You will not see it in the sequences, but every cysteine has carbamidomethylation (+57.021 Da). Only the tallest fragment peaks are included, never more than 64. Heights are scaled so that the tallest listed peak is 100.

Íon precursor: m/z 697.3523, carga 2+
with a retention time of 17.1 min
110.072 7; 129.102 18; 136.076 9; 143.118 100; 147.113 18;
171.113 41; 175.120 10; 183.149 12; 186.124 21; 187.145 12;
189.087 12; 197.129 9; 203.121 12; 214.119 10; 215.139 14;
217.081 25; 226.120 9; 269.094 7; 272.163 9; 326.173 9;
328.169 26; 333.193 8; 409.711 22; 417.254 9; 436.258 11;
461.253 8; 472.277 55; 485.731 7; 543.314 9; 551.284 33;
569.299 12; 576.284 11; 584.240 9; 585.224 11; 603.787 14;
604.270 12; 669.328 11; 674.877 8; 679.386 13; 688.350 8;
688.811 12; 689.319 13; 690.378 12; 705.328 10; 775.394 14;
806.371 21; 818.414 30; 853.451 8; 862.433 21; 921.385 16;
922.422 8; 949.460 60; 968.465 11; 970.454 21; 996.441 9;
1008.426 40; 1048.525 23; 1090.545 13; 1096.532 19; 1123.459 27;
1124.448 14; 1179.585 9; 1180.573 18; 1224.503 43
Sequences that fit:
* ITMVSSGGSEVGAAK [90%]
Chemical formula: C57H100N16O22S; Precursor mass error: -1.3 ppm; Share of listed intensity explained: 21%; Cleavages seen: 6 of 14; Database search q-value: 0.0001; Protein match: Flotillin (flot1b, A0A8D3CFD5); Location: 375-389; Neutral mass: 1392.690 Da; Order not fixed by the main ion series: I1-T2, G7-A14
Annotation: y11 949.46, b3-H2O 328.17, y12 1048.53, y10 862.43, y1 147.11, y1-H2O 129.10, b2 215.14, y9 775.39, a2 187.15, y13 1179.59, y3-NH3 272.16, b2-H2O 197.13, precursor-H2O^2 688.35

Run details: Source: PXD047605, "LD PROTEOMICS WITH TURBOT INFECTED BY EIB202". Material from Scophthalmus maximus was analysed. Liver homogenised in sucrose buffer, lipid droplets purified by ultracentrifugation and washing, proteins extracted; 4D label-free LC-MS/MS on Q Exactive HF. Protein cleavage by trypsin. The peptide ions were fragmented by HCD; the mass spectrometer was Q Exactive HF.